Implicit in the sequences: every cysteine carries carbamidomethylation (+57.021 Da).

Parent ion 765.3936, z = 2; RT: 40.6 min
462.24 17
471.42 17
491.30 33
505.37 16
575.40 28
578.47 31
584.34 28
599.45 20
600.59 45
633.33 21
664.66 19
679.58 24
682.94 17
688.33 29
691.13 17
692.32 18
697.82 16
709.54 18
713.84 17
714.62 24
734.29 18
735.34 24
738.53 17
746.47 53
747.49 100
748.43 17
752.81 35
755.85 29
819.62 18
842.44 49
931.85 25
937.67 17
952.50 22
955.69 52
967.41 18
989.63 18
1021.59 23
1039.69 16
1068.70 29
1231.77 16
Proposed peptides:
- NLAYIIYTSGTTGR (confidence 99%)
Precursor mass error: -10.4 ppm
Bond coverage: 7 of 13
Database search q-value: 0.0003
From protein: Surfactin synthase subunit 1 (srfAA, P27206)
Observed mass: 1528.773 Da
Residues whose order the peaks leave open: N1-A3, G10-R14
Marked peaks: 491.30 -> y(5)+ | 578.47 -> y(6)+ +S | 679.58 -> y(7)+ +T | 842.44 -> y(8)+ +Y | 955.69 -> y(9)+ +I | 1068.70 -> y(10)+ +I | 1231.77 -> y(11)+ +Y | 462.24 -> b(4)+ | 575.40 -> b(5)+ +I | 688.33 -> b(6)+ +I | 952.50 -> b(8)+ +YT | 1039.69 -> b(9)+ +S | 1021.59 -> b(9)-H2O+

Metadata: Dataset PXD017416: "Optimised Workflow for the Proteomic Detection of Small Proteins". Taxonomy: Bacillus subtilis subsp. subtilis str. 168. Experimental condition: strain: 168 trp+; material: cells (intracellular proteins); extract: Arg-C digest; method: LTQ Orbitrap Elite, CID. MS/MS fragmentation: CID. Fragment m/z values are accurate only to about 0.5.